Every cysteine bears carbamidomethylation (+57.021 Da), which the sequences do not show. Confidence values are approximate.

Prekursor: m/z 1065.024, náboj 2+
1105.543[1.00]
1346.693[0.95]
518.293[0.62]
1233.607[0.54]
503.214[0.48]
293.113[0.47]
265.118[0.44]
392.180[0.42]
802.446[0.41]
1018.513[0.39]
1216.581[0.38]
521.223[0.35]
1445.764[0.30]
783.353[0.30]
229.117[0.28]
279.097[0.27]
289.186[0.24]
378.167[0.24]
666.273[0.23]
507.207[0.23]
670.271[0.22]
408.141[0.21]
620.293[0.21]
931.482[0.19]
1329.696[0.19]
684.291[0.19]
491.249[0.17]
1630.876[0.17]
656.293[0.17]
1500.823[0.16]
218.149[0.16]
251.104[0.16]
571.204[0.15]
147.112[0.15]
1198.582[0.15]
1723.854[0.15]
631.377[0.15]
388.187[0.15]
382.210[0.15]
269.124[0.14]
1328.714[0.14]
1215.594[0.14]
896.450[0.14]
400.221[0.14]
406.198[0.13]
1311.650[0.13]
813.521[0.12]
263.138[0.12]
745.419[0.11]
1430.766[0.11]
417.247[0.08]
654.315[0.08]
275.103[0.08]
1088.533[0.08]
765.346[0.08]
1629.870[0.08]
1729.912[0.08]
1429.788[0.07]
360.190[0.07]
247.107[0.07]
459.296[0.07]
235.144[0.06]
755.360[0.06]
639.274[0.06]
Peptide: EYIDYVLQSSEGNITQAAK (high)
Chemical formula: C93H145N23O34; Explained intensity: 80%; Bond coverage: 17 of 18; From protein: Transcriptional regulator (B9G79_02625, A0A1Z3N4Y0); Protein positions: 136-154
Identified fragments:
mz,ion
147.112,y(1)
218.149,y(2)
229.117,int. ID
235.144,int. YV-CO
251.104,int. DY-CO
263.138,int. YV
265.118,a(2)
275.103,b(2)-H2O
279.097,int. DY
289.186,y(3)
293.113,b(2)
378.167,int. DYV
388.187,b(3)-H2O
392.180,int. YID
400.221,y(4)-NH3
406.198,b(3)
417.247,y(4)
491.249,int. IDYV
503.214,b(4)-H2O
518.293,y(5)
521.223,b(4)
631.377,y(6)
656.293,a(5)
666.273,b(5)-H2O
684.291,b(5)
745.419,y(7)
755.360,a(6)
765.346,b(6)-H2O
783.353,b(6)
802.446,y(8)
896.450,b(7)
931.482,y(9)
1018.513,y(10)
1088.533,y(11)-NH3
1105.543,y(11)
1198.582,b(10)
1215.594,y(12)-H2O
1216.581,y(12)-NH3
1233.607,y(12)
1346.693,y(13)
1445.764,y(14)
1723.854,y(16)

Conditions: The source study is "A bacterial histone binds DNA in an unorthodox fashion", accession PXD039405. The sample: organism: Bdellovibrio bacteriovorus; material: cells; extract: whole cell extract; method: Q Exactive, HCD, 120 min gradient. Peptides were generated by digestion with trypsin. Fragmentation = HCD.